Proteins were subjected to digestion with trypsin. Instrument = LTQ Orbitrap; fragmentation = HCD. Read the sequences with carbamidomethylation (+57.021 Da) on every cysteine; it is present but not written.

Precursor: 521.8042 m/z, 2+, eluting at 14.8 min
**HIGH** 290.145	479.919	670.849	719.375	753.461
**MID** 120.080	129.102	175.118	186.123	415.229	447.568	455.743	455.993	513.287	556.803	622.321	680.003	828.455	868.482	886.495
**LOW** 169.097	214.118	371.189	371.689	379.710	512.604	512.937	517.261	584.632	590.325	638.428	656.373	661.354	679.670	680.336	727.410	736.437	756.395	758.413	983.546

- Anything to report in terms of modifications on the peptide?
  No.

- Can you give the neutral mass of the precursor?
  M = (m/z − 1.00728) × 2 = 1041.594 Da.

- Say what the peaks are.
    290.145 y2
  753.461 b7
  175.118 y1
  513.287 precursor-NH3++
  868.482 b8
  886.495 y8
  736.437 b7-NH3
  638.428 b6

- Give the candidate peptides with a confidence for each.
  1. RAVVIVDDR: very likely

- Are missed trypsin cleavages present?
  1 altogether: after R1.

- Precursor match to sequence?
  Theoretical m/z = 521.8038, thus error = +0.7 ppm.

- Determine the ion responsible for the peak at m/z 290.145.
  mz=290.145; ion=y2; description=the last 2 residues (DR), charge 1+

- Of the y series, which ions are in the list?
  y1, y2 and y8.